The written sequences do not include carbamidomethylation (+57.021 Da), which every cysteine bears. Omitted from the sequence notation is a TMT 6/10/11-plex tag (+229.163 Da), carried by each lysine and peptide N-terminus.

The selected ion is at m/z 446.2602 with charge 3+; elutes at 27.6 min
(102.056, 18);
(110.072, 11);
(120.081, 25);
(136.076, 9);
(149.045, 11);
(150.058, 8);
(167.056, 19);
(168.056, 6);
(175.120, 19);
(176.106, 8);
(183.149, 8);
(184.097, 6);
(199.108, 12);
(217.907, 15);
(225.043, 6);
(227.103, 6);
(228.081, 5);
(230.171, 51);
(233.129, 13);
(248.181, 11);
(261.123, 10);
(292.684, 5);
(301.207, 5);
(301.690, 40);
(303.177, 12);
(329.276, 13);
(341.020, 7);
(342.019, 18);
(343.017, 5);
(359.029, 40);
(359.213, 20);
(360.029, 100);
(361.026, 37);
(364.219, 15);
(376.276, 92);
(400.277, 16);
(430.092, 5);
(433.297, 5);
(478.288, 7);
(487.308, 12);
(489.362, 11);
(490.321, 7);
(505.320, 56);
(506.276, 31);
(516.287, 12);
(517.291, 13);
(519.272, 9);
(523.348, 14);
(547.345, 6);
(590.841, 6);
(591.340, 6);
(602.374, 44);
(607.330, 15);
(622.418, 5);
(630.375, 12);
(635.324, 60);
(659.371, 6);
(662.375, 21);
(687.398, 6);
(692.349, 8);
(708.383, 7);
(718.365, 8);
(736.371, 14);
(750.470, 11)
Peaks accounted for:
376.276,y1
490.321,y2
301.207,b1
400.277,b2
547.345,b3
662.375,b4
120.081,F immonium
230.171,cleaved tag
Possible sequences:
* AVFDANNK 0.98
PTMs: only the fixed ones
Formula: C54[13C]8H99N13[15N]2O17
Calculated monoisotopic mass: 1335.7552 Da
Mass error: +2.6 ppm
Cleavages seen: 6 of 7
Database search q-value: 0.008
From protein: Active breakpoint cluster region-related protein (Abr, A0A0G2JTR4)
Observed mass: 1335.759 Da

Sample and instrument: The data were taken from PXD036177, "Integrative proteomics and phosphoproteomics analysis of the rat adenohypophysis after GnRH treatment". organism=Rattus norvegicus. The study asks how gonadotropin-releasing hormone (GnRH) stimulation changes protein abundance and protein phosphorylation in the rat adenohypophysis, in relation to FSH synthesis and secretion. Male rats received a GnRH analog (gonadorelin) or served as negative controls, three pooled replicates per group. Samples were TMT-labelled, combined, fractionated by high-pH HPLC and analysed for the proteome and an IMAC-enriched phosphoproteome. Sample details: material: adenohypophysis; multiplexed conditions: negative control and GnRH (gonadorelin) treated. For digestion, trypsin was used. Instrument used: Q Exactive HF. Fragmentation used: HCD.